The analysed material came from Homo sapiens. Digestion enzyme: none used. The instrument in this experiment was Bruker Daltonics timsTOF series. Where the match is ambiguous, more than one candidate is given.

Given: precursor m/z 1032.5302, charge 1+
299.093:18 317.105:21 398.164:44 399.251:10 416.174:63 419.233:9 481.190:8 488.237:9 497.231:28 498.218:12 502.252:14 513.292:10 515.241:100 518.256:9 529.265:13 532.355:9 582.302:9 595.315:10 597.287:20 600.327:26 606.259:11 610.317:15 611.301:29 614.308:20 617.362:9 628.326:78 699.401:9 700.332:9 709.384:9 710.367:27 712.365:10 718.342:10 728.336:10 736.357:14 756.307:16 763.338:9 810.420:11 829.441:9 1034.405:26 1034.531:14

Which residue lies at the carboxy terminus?
W = tryptophan.

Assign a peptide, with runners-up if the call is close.
DNSVVIVTW
Conf.: 0.99

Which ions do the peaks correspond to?
317.105: b3, 398.164: b4-H2O, 399.251: int. SVVI, 416.174: b4, 497.231: b5-H2O, 498.218: b5-NH3, 515.241: b5, 600.327: a6, 610.317: b6-H2O, 611.301: b6-NH3, 617.362: y5, 628.326: b6, 709.384: b7-H2O, 710.367: b7-NH3, 810.420: b8-H2O

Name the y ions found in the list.
y5.

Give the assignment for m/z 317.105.
m/z: 317.105 | Ion: b3 | Description: the first 3 residues (DNS), charge 1+

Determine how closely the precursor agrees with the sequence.
Error -5.7 ppm vs. calculated m/z 1032.5360.

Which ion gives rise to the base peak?
m/z: 515.241 | Ion: b5 | Description: the first 5 residues (DNSVV), charge 1+